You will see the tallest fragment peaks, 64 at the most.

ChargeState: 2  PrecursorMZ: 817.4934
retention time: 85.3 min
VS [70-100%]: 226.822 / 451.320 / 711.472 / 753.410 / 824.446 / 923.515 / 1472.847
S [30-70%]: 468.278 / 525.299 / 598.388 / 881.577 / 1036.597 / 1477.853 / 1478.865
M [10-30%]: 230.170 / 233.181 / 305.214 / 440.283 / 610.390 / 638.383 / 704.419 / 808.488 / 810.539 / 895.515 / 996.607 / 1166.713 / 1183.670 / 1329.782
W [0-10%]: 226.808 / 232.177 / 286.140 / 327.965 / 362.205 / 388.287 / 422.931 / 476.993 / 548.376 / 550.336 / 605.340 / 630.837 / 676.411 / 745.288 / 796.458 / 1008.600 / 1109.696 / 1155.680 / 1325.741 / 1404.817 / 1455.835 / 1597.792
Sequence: (tmtpro)-YGIDAVLFK(tmtpro) - very strong
PTMs: a TMTpro tag on the N-terminus and a TMTpro tag on K9 | Formula: C66[13C]14H126N12[15N]4O19 | Matched intensity: 70% | Cleavages seen: 8 of 8 | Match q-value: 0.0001 | From protein: Putative soluble lytic transglycosylase (mltE, Q6MNV6) | Protein's organism: Bdellovibrio bacteriovorus | Neutral mass: 1632.972 Da
Fragment ions:
286.14,int GID
305.21,whole tag
440.28,a1
451.32,y1
468.28,b1
525.30,b2
598.39,y2
610.39,a3
638.38,b3
711.47,y3
753.41,b4
796.46,a5
808.49,parent-H2O++
810.54,y4
824.45,b5
881.58,y5
895.52,a6
923.52,b6
996.61,y6
1008.60,a7
1036.60,b7
1109.70,y7
1155.68,a8
1166.71,y8
1183.67,b8

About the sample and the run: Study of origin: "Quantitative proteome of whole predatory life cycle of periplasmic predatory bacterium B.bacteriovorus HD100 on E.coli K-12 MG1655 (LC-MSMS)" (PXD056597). The sample was taken from Bdellovibrio bacteriovorus HD100. Sample conditions: strain: HD100 and K-12 MG1655; material: cell pellet; genotype: wild type; medium: Ca/HEPES buffer. Digestion protease: trypsin. MS/MS acquired on Orbitrap Fusion Lumos.